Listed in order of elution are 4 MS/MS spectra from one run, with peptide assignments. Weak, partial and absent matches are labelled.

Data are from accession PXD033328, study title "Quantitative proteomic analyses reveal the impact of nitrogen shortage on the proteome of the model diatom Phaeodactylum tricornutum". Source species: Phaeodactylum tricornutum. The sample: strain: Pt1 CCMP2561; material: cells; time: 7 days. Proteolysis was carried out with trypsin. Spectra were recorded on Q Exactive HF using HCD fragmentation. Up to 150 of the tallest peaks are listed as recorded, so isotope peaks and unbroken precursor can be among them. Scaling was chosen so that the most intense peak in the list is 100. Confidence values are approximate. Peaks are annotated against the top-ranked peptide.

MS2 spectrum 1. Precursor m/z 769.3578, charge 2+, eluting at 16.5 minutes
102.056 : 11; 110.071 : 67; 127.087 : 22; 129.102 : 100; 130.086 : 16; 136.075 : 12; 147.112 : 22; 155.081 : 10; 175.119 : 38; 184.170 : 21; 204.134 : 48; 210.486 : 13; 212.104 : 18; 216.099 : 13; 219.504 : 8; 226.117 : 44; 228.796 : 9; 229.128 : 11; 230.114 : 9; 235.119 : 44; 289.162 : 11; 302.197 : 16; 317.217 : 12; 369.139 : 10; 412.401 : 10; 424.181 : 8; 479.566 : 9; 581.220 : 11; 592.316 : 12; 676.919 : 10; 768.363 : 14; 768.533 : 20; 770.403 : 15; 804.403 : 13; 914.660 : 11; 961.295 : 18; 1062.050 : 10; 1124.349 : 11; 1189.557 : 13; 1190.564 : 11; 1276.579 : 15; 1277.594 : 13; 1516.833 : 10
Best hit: no confident match

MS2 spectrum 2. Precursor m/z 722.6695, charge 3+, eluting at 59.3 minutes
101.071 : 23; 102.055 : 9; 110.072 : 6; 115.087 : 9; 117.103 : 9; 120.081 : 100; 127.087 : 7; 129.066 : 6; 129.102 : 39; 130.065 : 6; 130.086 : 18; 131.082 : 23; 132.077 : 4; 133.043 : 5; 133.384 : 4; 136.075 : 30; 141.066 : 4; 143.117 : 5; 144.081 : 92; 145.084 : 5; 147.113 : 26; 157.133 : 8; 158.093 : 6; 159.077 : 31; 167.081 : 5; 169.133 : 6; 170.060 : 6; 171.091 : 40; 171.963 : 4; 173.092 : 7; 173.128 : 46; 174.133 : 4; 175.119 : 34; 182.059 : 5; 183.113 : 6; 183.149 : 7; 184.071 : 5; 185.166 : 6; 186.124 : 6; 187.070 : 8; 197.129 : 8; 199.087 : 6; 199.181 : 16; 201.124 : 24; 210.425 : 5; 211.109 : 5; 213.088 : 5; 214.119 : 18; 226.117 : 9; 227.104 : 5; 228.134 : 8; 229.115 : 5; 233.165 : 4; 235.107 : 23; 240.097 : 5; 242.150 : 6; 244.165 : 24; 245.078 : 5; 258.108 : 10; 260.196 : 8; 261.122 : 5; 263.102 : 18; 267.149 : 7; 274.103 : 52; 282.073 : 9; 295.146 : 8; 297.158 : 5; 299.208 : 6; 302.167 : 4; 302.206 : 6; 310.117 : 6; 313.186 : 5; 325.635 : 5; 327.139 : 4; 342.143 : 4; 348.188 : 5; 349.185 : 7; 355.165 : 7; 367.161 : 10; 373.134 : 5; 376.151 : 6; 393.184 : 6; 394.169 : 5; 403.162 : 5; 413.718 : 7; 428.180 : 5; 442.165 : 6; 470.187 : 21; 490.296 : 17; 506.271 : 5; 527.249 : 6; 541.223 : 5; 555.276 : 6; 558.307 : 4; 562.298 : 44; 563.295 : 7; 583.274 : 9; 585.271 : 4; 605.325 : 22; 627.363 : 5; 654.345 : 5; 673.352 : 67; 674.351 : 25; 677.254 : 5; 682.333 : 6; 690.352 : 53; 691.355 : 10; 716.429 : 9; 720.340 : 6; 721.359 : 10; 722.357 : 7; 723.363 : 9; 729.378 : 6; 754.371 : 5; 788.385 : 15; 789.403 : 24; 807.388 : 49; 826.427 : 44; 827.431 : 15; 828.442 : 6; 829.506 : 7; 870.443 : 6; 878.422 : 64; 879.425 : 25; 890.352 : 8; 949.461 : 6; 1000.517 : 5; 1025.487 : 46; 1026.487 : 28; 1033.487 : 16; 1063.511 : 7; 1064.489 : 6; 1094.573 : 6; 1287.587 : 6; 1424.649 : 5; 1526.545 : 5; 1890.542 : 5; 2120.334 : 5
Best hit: unknown

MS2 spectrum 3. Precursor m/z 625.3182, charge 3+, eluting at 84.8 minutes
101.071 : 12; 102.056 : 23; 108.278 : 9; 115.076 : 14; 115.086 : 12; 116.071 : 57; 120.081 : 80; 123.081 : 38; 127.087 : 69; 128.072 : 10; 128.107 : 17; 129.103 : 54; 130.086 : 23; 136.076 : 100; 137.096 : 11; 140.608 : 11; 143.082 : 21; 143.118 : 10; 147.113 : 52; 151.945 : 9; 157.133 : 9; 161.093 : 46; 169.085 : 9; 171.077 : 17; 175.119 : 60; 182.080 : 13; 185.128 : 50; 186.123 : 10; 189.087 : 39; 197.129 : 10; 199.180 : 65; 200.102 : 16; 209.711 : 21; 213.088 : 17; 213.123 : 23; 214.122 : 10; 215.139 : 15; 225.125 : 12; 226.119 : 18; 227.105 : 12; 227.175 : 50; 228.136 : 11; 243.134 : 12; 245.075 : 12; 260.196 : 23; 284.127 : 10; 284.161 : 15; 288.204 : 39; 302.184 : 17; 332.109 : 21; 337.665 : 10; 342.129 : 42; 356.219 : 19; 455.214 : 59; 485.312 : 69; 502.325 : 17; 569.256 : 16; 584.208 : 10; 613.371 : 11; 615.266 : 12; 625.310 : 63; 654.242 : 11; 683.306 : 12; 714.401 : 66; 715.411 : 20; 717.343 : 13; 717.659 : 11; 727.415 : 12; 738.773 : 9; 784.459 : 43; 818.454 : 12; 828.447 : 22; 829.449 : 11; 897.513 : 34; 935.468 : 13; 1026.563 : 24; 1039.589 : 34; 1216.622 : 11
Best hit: unidentified

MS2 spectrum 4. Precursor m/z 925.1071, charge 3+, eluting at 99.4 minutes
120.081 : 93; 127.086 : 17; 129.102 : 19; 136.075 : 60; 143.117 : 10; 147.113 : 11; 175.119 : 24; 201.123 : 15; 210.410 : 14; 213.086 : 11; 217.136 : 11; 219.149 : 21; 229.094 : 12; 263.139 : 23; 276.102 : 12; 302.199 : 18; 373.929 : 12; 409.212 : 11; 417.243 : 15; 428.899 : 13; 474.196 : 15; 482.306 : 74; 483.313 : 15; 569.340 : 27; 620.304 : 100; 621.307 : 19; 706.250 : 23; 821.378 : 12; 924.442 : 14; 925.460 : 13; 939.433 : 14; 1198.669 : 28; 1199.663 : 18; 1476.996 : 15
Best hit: no confident match